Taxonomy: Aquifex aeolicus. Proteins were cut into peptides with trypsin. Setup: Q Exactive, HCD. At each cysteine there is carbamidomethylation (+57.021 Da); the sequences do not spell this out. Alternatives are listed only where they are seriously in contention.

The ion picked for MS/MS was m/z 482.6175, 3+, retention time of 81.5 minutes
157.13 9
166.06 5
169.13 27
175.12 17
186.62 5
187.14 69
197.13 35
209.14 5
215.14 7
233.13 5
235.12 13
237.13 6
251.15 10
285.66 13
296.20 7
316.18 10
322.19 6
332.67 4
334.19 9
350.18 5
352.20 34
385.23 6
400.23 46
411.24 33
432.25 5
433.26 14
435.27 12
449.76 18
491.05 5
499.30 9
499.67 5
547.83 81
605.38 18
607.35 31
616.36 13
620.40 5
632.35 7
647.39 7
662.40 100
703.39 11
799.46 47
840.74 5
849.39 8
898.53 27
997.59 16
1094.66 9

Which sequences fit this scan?
TLHPVVHGGILFR (prob. 0.99)

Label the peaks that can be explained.
175.12 is y(1), 187.14 is a(2), 197.13 is b(2)-H2O, 209.14 is VH-CO internal, 215.14 is b(2), 235.12 is HP internal, 237.13 is VH internal, 251.15 is LH internal, 296.20 is PVV internal, 322.19 is y(2), 334.19 is b(3)-H2O, 352.20 is b(3), 400.23 is y(7)^2, 411.24 is y(11)^3, 433.26 is HPVV internal, 435.27 is y(3), 449.76 is y(8)^2, 499.30 is y(9)^2, 547.83 is y(10)^2, 605.38 is y(5), 616.36 is y(11)^2, 647.39 is b(6), 662.40 is y(6), 799.46 is y(7), 898.53 is y(8), 997.59 is y(9)